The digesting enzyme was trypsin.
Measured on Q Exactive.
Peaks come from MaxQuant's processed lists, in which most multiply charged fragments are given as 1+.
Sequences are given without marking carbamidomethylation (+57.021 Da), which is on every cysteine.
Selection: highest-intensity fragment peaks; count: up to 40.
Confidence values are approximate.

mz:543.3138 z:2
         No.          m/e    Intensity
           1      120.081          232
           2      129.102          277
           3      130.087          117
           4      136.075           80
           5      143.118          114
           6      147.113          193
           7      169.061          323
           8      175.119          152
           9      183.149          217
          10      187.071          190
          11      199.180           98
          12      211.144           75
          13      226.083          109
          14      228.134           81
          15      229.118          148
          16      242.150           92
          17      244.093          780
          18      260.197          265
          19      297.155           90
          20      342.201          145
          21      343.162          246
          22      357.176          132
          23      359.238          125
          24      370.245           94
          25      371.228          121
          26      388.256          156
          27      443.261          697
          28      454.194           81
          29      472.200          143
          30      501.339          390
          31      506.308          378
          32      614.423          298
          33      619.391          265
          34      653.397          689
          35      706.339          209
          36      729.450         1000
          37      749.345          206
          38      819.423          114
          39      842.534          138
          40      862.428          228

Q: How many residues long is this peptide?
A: 10 residues in total.

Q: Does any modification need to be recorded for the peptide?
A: Yes, it bears acetylation on the N-terminus.

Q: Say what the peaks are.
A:
- 129.102: y1-H2O
- 130.087: y1-NH3
- 147.113: y1
- 169.061: b2-H2O
- 187.071: b2
- 226.083: b3-H2O
- 228.134: internal GGL
- 229.118: internal LD
- 242.150: internal LQ
- 244.093: b3
- 260.197: y2
- 342.201: internal LDI
- 343.162: internal GGLD
- 357.176: b4
- 370.245: y3-H2O
- 371.228: y3-NH3
- 388.256: y3
- 454.194: b5-H2O
- 472.200: b5
- 501.339: y4
- 614.423: y5
- 729.450: y6
- 842.534: y7

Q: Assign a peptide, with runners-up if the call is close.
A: [Acetyl]-SGGLDILQLK (99%)

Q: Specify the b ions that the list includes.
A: b2, b3, b4 and b5.